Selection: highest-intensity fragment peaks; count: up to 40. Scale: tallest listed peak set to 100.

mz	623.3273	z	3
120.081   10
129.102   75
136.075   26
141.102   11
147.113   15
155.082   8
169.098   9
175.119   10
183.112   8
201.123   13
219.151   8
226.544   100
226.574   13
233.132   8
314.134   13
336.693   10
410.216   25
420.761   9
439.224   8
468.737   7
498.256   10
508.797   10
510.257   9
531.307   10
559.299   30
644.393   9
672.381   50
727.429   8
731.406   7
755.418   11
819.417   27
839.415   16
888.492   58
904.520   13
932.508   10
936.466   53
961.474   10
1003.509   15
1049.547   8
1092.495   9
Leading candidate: ARPAYLM(+15.99)LPTDLAYEK
Assignment confidence: secure
Modified residues: oxidation on M7 | Mass error: +2.7 ppm | Matched intensity: 54% | Cleavages seen: 8 of 15 | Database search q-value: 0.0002 | Source protein: Pyruvate decarboxylase (FOMPIDRAFT_1025354, S8DTF3) | Measured neutral mass: 1866.960 Da
Fragment assignments:
ion	m/z
y1 +K	147.113
y3 +YE	439.224
y4 +A	510.257
y7 +TDL	839.415
y8 +P	936.466
y8++	468.737
y9 +L	1049.547
b5	559.299
b6 +L	672.381
b6++	336.693
b7 +M(+15.99)	819.417
b7++	410.216
b8 +L	932.508
y1-H2O	129.102
b7-CH4SO	755.418
a5	531.307
internal-PTD	314.134
internal-PTDLA	498.256
imm. Y	136.075

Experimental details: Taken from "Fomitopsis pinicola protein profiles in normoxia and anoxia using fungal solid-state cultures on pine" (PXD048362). The sample comes from Fomitopsis pinicola. Protein cleavage by trypsin. Acquisition was done on Orbitrap Exploris 480.